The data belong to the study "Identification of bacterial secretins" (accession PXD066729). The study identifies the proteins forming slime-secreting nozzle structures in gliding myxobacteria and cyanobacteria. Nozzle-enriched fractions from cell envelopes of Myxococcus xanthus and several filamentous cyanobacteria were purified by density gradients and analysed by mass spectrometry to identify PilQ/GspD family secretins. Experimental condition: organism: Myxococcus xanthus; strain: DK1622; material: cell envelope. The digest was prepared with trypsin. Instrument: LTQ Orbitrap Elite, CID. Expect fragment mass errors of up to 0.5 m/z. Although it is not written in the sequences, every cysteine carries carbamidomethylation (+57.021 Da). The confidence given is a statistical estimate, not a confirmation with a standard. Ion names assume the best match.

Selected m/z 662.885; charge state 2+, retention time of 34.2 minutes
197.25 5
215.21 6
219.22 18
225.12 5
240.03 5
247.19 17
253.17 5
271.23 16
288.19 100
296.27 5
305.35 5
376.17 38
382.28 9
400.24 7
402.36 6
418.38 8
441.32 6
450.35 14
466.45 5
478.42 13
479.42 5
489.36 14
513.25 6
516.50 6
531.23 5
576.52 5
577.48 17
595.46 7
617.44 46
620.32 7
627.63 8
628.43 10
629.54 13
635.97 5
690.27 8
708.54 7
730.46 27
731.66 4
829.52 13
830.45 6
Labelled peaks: 402.36 y4, 489.36 y5 +S, 617.44 y7 +GA, 730.46 y8 +L, 829.52 y9 +V, 595.46 b6, 708.54 b7 +L, 225.12 b2-H2O, 478.42 b5-H2O, 577.48 b6-H2O, 215.21 a2, 479.42 b5-H2O isotope, 830.45 y9 isotope
Match: ELGPVVLGASAGVR
Confidence in the match: 90%
Modifications: none | Formula: C58H101N17O18 | Cleavages seen: 5 of 13 | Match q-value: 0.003 | Neutral mass: 1323.755 Da | Residues whose order the peaks leave open: E1-V5, G8-A9, A11-R14